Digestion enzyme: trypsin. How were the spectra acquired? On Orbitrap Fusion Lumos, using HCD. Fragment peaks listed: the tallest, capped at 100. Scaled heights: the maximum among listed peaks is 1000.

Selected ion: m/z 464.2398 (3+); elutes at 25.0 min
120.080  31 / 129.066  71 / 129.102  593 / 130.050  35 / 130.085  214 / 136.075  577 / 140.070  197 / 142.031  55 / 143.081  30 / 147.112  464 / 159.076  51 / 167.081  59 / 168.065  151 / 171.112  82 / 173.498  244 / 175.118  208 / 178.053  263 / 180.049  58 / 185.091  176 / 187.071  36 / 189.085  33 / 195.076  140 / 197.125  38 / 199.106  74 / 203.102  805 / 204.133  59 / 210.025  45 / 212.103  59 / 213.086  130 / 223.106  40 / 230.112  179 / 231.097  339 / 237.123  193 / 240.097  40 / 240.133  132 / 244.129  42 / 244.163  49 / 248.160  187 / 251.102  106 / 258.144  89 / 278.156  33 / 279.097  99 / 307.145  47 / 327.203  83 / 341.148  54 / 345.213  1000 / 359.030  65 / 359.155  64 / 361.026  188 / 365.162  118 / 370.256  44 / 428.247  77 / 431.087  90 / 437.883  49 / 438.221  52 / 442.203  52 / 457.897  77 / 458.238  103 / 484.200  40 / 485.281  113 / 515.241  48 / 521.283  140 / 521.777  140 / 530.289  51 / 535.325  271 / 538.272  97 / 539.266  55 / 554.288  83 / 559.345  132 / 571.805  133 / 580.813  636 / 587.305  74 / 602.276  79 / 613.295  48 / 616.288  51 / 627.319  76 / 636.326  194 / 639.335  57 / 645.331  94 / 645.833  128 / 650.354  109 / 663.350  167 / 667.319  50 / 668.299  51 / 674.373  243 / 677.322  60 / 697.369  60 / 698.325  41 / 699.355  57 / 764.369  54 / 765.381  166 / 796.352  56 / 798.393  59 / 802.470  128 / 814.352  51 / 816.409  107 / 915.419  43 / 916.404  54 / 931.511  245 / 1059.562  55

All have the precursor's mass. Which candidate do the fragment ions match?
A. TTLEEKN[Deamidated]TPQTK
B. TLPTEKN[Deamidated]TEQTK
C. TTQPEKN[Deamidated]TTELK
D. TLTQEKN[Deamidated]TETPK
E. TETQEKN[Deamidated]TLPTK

The answer is E, TETQEKN[Deamidated]TLPTK. Compare the matched b and y ions: 5 for A, 3 for B, 3 for C, 6 for D and 12 for E.

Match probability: 0.99
Fragment ions:
y3 345.213
a2 203.102
y10^2 580.813
y1-H2O 129.102
y1 147.112
b2 231.097
y8 931.511
y6 674.373
y1-NH3 130.085
y11-H2O^2 636.326
y2 248.160
int. TQ 230.112
y9-H2O^2 521.283
y9-NH3^2 521.777
y10-H2O^2 571.805
y5 559.345
int. EK-H2O 240.133
b2-H2O 213.086
y7 802.470
y11^2+i 645.833
p-H2O^3 458.238
y11^2 645.331
int. EK 258.144
y3-H2O 327.203
int. PT-CO 171.112
int. PT 199.106
int. ETQ 359.155
int. TQ-H2O 212.103
y9 1059.562
int. ETQ-H2O 341.148
b8-NH3 916.404
b7-H2O 814.352
y9^2 530.289
b9-NH3^2 515.241
b8-H2O 915.419
int. KN[Deamidated] 244.129